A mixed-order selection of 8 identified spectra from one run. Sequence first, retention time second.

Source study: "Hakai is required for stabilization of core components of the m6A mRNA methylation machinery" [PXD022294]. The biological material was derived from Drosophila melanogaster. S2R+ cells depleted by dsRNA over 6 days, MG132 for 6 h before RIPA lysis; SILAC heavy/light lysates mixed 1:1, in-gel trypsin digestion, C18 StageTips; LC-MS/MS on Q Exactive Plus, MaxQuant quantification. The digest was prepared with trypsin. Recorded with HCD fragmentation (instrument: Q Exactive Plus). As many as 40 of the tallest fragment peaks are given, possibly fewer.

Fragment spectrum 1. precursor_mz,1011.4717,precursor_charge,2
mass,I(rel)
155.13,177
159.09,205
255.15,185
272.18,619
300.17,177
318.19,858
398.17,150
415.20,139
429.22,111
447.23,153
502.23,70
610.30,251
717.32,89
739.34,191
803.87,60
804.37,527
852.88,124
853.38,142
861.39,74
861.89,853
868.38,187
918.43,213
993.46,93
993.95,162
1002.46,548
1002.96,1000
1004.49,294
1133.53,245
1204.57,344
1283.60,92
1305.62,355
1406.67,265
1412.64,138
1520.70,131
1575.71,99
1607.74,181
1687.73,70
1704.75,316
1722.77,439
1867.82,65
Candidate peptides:
* WLDSNTTAEK[+8.0142]EEYEYK[+8.0142] (0.99)
Assigned peaks:
155.13 y1
159.09 imm W
272.18 a2
300.17 b2
318.19 y2
415.20 b3
429.22 y3-18
447.23 y3
502.23 b4
610.30 y4
717.32 b6
739.34 y5
804.37 y13^2+
852.88 b14^2+
853.38 y14-17^2+
861.89 y14^2+
868.38 y6
918.43 y15^2+
1002.46 precursor-18^2+
1002.96 precursor-17^2+
1004.49 y7
1133.53 y8
1204.57 y9
1283.60 b11
1305.62 y10
1406.67 y11
1412.64 b12
1520.70 y12
1575.71 b13
1607.74 y13
1687.73 b14-17
1704.75 b14
1722.77 y14
1867.82 b15
Eluted at 66.0 min

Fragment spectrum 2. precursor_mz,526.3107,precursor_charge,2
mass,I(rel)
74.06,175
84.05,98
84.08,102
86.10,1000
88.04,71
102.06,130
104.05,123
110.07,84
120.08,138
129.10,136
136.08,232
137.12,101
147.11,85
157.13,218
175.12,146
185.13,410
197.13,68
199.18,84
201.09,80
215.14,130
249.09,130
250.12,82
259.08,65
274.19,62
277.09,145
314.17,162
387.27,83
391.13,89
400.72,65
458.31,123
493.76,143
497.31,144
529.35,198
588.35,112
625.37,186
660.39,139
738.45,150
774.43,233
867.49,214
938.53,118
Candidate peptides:
* IAELQAQIR[+10.0083] (0.99)
Assigned peaks:
84.05 imm E-18
86.10 imm L/I
102.06 imm E
157.13 a2
185.13 b2
201.09 int AE
314.17 b3
497.31 y4
625.37 y5
738.45 y6
867.49 b8
938.53 y8
Eluted at 57.8 min

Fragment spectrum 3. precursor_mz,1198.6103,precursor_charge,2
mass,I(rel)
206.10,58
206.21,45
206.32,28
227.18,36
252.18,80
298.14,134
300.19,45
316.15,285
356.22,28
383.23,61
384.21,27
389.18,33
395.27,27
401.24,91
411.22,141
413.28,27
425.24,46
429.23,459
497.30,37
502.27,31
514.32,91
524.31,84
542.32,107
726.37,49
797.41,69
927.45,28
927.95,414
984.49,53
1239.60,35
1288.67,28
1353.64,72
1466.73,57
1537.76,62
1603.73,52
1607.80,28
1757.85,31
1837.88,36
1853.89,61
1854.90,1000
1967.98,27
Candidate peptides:
* ESVLIPGYALNC[+125.0477]TIASQQMPK[+8.0142] (0.99)
Assigned peaks:
227.18 int LI
252.18 y2
298.14 b3-18
300.19 int SVL
316.15 b3
389.18 int PGYA
401.24 a4
411.22 b4-18
413.28 int SVLI
429.23 b4
502.27 int PGYAL
514.32 a5
524.31 b5-18
542.32 b5
726.37 y6
797.41 y7
927.95 y16^2+
984.49 y17^2+
1239.60 y10
1353.64 y11
1466.73 y12
1537.76 y13
1837.88 y16-17
1854.90 y16
1967.98 y17
Eluted at 145.7 min

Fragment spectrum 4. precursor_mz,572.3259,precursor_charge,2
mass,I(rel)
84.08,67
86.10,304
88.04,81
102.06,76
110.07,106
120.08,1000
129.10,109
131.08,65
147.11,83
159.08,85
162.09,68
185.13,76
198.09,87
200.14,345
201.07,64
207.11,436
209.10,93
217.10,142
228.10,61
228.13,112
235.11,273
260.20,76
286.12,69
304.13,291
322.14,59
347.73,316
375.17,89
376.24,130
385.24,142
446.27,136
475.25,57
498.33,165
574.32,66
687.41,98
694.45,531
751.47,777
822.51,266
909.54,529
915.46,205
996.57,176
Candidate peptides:
* FSSAGPVLSIR[+10.0083] (0.99)
Assigned peaks:
86.10 imm L/I
120.08 imm F
131.08 int SA-28
159.08 int SA
185.13 y1
207.11 a2
217.10 b2-18
235.11 b2
304.13 b3-18
322.14 b3
347.73 y6^2+
375.17 b4-18
376.24 y7^2+
385.24 y3
446.27 y9-18^2+
498.33 y4
694.45 y6
751.47 y7
822.51 y8
909.54 y9
996.57 y10
Eluted at 81.6 min

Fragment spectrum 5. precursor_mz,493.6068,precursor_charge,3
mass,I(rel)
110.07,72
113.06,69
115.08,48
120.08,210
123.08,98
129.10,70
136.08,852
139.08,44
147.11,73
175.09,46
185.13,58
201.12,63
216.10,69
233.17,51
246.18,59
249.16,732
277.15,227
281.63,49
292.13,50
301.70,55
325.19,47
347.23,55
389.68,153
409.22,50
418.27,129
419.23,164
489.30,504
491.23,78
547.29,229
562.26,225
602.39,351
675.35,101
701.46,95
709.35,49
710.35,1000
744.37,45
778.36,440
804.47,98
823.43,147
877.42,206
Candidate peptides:
* LHDALC[+125.0477]VLAATVK (0.99)
Assigned peaks:
110.07 imm H
129.10 y1-18
147.11 y1
201.12 y4-17^2+
246.18 y2
301.70 y6^2+
347.23 y3
389.68 b6^2+
418.27 y4
489.30 y5
602.39 y6
701.46 y7
778.36 b6
877.42 b7
Eluted at 137.4 min

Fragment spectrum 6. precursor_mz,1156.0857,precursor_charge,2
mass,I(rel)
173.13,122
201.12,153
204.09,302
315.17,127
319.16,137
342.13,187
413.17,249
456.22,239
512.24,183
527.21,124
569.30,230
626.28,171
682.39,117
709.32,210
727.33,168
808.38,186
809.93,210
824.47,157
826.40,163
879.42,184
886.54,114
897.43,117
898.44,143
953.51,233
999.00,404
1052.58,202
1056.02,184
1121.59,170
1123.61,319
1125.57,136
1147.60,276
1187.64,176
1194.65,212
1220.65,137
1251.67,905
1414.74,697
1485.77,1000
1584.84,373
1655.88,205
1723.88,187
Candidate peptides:
* SINPDEAVAYGAAVQ[+0.9840]AAILHGDK (0.99)
Assigned peaks:
173.13 a2
201.12 b2
315.17 b3
319.16 y3
342.13 int PDE
413.17 int PDEA
456.22 y4
512.24 int PDEAV
569.30 y5
682.39 y6
709.32 b7-18
727.33 b7
808.38 b8-18
824.47 y8
826.40 b8
879.42 b9-18
897.43 b9
953.51 y9
999.00 y20^2+
1052.58 y10
1056.02 y21^2+
1123.61 y11
1194.65 y12
1251.67 y13
1414.74 y14
1485.77 y15
1584.84 y16
1655.88 y17
Eluted at 151.2 min

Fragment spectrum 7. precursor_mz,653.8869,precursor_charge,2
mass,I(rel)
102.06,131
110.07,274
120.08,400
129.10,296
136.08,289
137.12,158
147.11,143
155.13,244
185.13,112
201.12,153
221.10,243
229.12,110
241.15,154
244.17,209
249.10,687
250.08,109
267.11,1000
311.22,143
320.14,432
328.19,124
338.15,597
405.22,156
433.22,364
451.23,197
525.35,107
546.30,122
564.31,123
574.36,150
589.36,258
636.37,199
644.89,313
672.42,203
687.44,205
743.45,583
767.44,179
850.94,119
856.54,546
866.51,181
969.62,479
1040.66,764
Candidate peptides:
* EHALLAFTLGVK[+8.0142] (0.99)
Assigned peaks:
102.06 a1
110.07 imm H
120.08 imm F
137.12 y1-18
155.13 y1
185.13 int AL
249.10 b2-18
267.11 b2
311.22 y3
320.14 b3-18
338.15 b3
433.22 b4-18
451.23 b4
525.35 y5
546.30 b5-18
564.31 b5
589.36 y11^2+
644.89 precursor-18^2+
672.42 y6
743.45 y7
856.54 y8
969.62 y9
1040.66 y10
Eluted at 107.5 min

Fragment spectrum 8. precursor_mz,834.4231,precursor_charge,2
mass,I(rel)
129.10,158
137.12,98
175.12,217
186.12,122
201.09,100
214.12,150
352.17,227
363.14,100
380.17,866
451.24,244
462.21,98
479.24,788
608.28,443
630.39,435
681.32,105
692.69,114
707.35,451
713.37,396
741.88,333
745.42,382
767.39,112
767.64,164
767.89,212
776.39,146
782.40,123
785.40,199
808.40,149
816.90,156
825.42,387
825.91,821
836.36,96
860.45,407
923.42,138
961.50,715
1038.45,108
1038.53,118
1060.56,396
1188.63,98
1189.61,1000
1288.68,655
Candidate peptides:
* NAGHVEVTN[+0.9840]DGATILR (0.99)
Assigned peaks:
175.12 y1
352.17 a4
363.14 b4-17
380.17 b4
451.24 a5
479.24 b5
608.28 b6
630.39 y6
707.35 b7
713.37 y13^2+
741.88 y14^2+
745.42 y7
808.40 b8
825.42 precursor-18^2+
825.91 precursor-17^2+
860.45 y8
923.42 b9
961.50 y9
1038.45 b10
1060.56 y10
1189.61 y11
1288.68 y12
Eluted at 61.6 min